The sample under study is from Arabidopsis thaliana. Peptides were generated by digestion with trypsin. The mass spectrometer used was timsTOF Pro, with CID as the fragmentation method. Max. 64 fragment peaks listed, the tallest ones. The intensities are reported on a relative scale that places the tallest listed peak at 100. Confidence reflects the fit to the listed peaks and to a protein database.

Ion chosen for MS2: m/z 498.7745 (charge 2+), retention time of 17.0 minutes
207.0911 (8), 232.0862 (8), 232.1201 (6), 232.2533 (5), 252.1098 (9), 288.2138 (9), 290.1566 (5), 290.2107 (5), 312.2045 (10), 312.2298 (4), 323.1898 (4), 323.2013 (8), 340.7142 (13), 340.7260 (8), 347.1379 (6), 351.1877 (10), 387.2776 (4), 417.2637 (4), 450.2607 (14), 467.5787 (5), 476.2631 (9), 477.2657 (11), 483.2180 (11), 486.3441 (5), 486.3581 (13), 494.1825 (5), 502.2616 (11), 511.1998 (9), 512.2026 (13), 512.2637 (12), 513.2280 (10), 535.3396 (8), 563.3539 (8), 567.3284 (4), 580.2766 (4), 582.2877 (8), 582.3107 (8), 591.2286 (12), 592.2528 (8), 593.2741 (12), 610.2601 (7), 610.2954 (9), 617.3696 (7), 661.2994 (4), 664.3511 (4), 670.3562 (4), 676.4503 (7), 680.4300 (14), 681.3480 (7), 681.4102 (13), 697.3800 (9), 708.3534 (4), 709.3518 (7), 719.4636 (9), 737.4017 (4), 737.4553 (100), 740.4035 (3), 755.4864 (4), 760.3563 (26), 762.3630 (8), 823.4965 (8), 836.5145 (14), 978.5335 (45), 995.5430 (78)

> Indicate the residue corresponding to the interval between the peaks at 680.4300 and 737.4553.
Between the peaks lies a gap of 57.0253, matching glycine (G), for which the residue mass is 57.0215.

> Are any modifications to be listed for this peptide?
Yes, the peptide is modified: carbamidomethylation on C1.

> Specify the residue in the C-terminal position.
Residue: arginine (R).

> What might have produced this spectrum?
C[+57.0215]VGGHVVLR (prob. 99%)

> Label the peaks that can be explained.
* 252.11 = GGH internal
* 312.20 = y5++
* 312.23 = VVL internal
* 340.71 = y6++
* 387.28 = y3
* 483.22 = a5
* 486.34 = y4
* 511.20 = b5
* 680.43 = y6
* 709.35 = b7
* 737.46 = y7
* 836.51 = y8

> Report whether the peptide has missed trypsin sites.
It has none.